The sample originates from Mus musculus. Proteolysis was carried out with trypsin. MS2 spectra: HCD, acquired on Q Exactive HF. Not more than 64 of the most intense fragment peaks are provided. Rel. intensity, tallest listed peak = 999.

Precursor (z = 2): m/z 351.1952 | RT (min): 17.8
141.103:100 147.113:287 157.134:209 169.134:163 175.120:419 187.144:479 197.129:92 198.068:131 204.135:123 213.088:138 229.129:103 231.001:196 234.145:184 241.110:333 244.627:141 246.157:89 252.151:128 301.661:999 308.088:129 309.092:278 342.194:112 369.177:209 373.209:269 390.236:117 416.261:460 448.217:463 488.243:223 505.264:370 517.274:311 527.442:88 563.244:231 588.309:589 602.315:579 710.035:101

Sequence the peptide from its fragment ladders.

The 2+ precursor ion, m/z 351.1952, has neutral mass 700.376 Da.

y series, read from the C-terminus, beginning at water plus a proton (19.018):
y1 147.113: +128.095 = K
y2 234.145: +87.032 = S
y(n) 390.236: +156.091 = tentatively R, or G + V, order unknown
y(n) 505.264: +115.028 = D
y(n) 602.315: +97.051 = P
What remains between the final y ion and the whole peptide (MH+)? 99.07 = V

b series from the N-terminal end, starting value H+ (1.007):
b2 197.129: +196.122 = tentatively P + V, order unknown
b4 369.177: +172.048 = tentatively D + G, order unknown
Between the last b ion and the whole peptide (MH+ - H2O): 314.20 = a gap, not read here

Between the cleavages of b 369.177 and y 390.236, by the precursor mass: 57.02 = G
Between the cleavages of b 369.177 and y 234.145, by the precursor mass: 99.07 = V

For the matched peptide, VPDGVSK, the calculated mass is 700.376 Da.

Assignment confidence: 99%
Peak annotations: y1 (147.113); a2 (169.134); b2 (197.129); PD internal (213.088); y2 (234.145); y6++ (301.661); precursor-H2O++ (342.194); b4 (369.177); y4-NH3 (373.209); y4 (390.236); y5 (505.264); y6 (602.315)